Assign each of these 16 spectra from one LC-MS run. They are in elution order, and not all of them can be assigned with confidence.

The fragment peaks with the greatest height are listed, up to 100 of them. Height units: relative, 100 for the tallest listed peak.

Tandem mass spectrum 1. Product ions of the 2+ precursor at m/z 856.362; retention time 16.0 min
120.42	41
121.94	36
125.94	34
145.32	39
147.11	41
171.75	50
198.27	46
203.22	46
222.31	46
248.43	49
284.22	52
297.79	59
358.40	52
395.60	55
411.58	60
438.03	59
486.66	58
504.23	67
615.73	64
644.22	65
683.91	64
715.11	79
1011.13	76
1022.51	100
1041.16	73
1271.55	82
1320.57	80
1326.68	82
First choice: no peptide assigned

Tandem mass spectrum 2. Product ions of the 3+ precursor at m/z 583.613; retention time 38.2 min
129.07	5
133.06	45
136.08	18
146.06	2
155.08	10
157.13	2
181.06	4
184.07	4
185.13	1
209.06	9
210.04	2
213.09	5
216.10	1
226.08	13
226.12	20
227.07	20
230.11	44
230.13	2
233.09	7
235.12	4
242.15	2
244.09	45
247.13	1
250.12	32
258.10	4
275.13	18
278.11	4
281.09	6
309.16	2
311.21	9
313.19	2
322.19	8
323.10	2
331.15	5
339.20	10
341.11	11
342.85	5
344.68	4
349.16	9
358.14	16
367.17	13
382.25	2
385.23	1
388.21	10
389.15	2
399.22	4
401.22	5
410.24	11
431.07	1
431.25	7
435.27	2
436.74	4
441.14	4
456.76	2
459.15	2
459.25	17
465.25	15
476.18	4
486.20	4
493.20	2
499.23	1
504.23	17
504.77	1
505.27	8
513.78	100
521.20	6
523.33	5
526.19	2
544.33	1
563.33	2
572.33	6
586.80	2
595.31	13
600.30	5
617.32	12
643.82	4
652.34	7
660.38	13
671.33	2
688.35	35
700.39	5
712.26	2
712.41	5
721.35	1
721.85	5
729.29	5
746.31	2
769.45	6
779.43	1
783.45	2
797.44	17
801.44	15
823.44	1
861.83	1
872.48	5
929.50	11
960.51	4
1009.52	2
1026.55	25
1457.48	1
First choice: no peptide assigned

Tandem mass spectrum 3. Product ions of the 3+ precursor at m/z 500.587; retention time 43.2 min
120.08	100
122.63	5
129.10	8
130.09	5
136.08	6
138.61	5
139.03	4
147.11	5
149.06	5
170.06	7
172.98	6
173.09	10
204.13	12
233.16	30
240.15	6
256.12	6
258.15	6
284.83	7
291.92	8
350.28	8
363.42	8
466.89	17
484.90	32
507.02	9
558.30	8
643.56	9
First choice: unassigned

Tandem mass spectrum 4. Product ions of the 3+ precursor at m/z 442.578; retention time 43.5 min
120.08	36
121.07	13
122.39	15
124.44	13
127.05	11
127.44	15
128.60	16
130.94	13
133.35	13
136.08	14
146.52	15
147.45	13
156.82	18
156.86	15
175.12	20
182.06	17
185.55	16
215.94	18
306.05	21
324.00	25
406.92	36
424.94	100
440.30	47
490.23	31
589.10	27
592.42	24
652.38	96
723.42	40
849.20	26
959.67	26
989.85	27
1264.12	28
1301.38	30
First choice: RVALPDALDAER
Confidence in the match: fairly confident
Calculated monoisotopic mass: 1324.7099 Da
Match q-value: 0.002
Source protein: Alpha/beta hydrolase (THSYN_32185, A0A2K8UK89)
Location: 20-31
Protein's organism: Candidatus Thiodictyon
Residues whose order the peaks leave open: R1-L4, P5-D6, D9-E11
Peak annotations: 120.08 = b2-NH3++ | 175.12 = y1 | 440.30 = b4 | 490.23 = y4 | 652.38 = b6 | 723.42 = b7

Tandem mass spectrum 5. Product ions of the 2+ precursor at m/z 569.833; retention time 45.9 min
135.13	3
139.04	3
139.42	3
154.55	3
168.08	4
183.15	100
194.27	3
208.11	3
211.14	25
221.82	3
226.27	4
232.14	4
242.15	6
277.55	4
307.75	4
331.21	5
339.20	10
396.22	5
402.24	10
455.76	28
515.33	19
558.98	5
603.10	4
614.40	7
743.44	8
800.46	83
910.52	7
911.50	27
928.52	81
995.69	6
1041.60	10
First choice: unassigned

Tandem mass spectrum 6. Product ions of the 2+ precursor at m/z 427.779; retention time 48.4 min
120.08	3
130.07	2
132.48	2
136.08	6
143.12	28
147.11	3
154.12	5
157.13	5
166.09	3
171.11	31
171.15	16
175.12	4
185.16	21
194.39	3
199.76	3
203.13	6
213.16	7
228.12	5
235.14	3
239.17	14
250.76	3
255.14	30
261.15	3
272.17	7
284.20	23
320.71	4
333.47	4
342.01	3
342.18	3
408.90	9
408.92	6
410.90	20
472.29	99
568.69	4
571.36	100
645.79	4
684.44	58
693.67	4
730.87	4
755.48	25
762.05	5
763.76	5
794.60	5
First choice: none found

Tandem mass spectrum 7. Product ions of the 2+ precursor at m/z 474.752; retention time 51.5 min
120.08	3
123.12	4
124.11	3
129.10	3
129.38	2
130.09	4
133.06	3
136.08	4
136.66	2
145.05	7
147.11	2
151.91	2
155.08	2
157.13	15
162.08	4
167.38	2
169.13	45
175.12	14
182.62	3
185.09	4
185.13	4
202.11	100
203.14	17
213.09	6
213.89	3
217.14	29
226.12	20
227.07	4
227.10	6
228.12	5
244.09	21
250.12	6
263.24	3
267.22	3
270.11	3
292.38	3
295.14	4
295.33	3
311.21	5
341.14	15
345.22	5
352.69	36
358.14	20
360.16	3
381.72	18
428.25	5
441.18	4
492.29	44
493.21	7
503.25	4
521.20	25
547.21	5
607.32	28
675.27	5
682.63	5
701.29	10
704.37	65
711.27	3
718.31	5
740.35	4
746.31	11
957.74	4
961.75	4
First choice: IMPDFVAR
Confidence in the match: fairly confident
Calculated monoisotopic mass: 947.4899 Da
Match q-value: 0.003
Source protein: Lysine decarboxylase (THSYN_12785, A0A2K8U835)
Location: 605-612
Protein's organism: Candidatus Thiodictyon
Residues whose order the peaks leave open: I1-M2, V6-A7
Peak annotations: 120.08 = immonium F | 175.12 = y1 | 217.14 = a2 | 345.22 = y3 | 352.69 = y6++ | 360.16 = internal PDF | 492.29 = y4 | 607.32 = y5 | 704.37 = y6

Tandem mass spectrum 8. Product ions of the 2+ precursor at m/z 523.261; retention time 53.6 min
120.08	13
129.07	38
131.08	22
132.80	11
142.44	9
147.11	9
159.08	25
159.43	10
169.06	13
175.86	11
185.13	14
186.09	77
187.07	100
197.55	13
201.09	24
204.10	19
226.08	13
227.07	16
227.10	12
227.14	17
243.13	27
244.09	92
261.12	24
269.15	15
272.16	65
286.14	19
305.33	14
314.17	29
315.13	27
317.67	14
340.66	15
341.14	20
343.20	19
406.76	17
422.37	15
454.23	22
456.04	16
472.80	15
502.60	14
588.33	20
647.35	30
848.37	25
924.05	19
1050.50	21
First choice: SALAEIEAGQG
Confidence in the match: fairly confident
Calculated monoisotopic mass: 1044.5088 Da
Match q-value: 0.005
Source protein: Uncharacterized protein (THSYN_31240, A0A2K8UIP1)
Location: 56-66
Protein's organism: Candidatus Thiodictyon
Residues whose order the peaks leave open: S1-A2, E5-A8, Q10-G11
Peak annotations: 131.08 = a2 | 159.08 = b2 | 186.09 = y2-H2O | 187.07 = y2-NH3 | 204.10 = y2 | 244.09 = y3-NH3 | 261.12 = y3 | 272.16 = b3 | 314.17 = internal LAE | 315.13 = y4-NH3 | 343.20 = b4 | 454.23 = b5-H2O

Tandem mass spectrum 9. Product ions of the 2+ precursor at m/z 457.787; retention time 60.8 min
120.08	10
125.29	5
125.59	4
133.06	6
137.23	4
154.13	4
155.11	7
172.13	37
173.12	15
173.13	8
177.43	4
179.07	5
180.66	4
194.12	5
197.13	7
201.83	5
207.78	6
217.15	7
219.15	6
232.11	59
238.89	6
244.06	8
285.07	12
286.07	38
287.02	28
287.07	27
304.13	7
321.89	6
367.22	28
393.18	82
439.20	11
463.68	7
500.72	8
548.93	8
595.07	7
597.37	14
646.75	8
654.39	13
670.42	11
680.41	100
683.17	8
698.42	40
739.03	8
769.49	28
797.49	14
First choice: VRDLLTVV
Confidence in the match: tentative
Peak annotations: 217.15 = y2 | 597.37 = b5 | 670.42 = a6 | 680.41 = b6-H2O | 698.42 = b6 | 769.49 = a7 | 797.49 = b7

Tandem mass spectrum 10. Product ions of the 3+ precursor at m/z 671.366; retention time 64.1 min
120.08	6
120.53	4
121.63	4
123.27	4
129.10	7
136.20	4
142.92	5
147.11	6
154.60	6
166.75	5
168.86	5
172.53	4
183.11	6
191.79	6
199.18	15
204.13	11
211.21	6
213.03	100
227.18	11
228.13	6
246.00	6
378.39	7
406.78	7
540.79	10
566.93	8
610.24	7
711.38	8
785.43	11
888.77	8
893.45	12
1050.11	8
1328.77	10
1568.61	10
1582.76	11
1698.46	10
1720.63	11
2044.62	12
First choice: LLSEFQLTHQQIAEAVGK
Confidence in the match: fairly confident
Calculated monoisotopic mass: 2011.0738 Da
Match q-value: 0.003
Source protein: Probable chromosome-partitioning protein ParB (THSYN_28970, A0A2K8UG86)
Location: 156-173
Protein's organism: Candidatus Thiodictyon
Residues whose order the peaks leave open: S3-E4, F5-T8, H9-V16
Peak annotations: 120.08 = immonium F | 129.10 = y1-H2O | 147.11 = y1 | 199.18 = a2 | 204.13 = y2 | 227.18 = b2 | 228.13 = internal AVG | 540.79 = y10++ | 711.38 = b12-NH3++ | 785.43 = y14++ | 893.45 = y16++

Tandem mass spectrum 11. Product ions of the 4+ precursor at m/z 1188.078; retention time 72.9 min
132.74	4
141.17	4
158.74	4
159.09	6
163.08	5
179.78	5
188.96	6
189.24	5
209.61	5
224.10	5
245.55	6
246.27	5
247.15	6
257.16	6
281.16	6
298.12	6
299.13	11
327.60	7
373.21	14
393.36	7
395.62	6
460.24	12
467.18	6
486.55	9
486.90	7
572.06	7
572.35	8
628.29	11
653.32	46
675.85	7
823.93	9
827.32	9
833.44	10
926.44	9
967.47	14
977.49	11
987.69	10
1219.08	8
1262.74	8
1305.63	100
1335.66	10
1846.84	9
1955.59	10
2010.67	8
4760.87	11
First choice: unknown

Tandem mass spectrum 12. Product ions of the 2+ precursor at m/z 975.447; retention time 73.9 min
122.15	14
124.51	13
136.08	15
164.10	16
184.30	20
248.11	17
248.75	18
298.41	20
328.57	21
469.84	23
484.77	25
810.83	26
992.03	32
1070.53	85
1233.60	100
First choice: APM[+15.9949]GTGWYYQGETLGFR
Confidence in the match: tentative
Peak annotations: 136.08 = immonium Y | 1070.53 = y9 | 1233.60 = y10

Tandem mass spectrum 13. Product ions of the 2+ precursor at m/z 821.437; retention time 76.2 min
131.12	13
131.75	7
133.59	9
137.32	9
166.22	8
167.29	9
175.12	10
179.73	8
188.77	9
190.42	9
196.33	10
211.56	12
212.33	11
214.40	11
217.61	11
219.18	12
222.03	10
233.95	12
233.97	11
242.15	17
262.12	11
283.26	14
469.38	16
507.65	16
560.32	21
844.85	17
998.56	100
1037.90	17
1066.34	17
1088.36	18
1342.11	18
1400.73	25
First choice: LQAEMAPLIDGLQSR
Confidence in the match: leaning
Peak annotations: 175.12 = y1 | 242.15 = b2 | 560.32 = y5 | 998.56 = y9 | 1400.73 = y13

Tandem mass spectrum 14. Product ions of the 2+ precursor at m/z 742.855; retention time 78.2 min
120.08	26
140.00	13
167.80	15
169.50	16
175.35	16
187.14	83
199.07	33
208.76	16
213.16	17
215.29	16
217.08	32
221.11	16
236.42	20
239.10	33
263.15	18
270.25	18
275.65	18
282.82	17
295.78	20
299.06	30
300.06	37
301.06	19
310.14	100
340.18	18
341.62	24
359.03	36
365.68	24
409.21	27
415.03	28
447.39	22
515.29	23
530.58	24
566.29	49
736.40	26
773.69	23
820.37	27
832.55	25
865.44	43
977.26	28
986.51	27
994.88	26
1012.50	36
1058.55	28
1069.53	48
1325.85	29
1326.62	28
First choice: DTAGAGFDAIFNSAK
Confidence in the match: fairly confident
Calculated monoisotopic mass: 1483.6943 Da
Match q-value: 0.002
Source protein: Alpha-amylase (THSYN_11610, A0A2K8U7K9)
Location: 214-228
Protein's organism: Candidatus Thiodictyon
Residues whose order the peaks leave open: D1-T2, A3-A5, D8-I10, F11-K15
Peak annotations: 120.08 = immonium F | 199.07 = b2-H2O | 217.08 = b2 | 566.29 = y5 | 865.44 = y8 | 1012.50 = y9 | 1069.53 = y10

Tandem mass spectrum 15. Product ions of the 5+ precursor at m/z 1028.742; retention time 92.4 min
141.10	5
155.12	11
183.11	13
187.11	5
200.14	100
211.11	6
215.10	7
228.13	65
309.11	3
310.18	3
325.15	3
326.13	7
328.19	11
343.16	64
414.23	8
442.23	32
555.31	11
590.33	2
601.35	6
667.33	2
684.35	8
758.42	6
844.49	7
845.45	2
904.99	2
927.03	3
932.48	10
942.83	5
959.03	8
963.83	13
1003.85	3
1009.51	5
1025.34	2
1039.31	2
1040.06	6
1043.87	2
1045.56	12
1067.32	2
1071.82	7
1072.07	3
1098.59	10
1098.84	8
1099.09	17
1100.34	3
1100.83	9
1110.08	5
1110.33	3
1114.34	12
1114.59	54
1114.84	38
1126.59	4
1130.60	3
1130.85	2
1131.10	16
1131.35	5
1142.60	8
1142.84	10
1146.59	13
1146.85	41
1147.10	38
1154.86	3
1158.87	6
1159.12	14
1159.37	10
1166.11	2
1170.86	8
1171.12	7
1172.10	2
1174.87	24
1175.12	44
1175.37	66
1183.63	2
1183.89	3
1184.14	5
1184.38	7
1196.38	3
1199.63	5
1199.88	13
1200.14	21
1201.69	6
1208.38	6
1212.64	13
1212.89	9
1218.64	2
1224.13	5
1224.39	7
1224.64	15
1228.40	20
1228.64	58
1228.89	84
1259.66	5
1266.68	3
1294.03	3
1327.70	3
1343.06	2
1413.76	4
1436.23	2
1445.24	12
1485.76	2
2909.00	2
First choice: no peptide assigned

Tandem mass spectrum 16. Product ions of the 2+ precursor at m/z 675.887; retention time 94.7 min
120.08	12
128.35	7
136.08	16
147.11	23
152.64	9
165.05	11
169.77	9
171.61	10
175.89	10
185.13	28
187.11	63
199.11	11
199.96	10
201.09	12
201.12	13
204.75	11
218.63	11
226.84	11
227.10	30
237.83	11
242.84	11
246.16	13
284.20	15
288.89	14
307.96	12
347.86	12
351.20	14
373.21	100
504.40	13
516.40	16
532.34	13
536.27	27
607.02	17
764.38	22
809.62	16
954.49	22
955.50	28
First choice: LAVIFLDLDGFK
Confidence in the match: leaning
Peak annotations: 120.08 = immonium F | 147.11 = y1 | 185.13 = b2 | 284.20 = b3 | 351.20 = y3 | 954.49 = y8

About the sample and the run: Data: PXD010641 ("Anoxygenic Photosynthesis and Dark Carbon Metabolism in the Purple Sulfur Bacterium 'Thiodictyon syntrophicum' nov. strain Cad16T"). Organism of origin: Candidatus Thiodictyon syntrophicum str. Cad16. Cell pellets lysed in sodium deoxycholate, sonicated, digested with iST kit; nanoLC C18 column, Q Exactive DDA, label-free quantification with MaxQuant. Sample conditions: strain: Cad16T; genome: GCA_002813775.1; material: cells from in situ dialysis bag culture; medium: autotrophic Pfennig's medium II; setting: Lake Cadagno chemocline, in situ. The protease here was trypsin. Spectra were acquired by HCD fragmentation; the instrument was Q Exactive.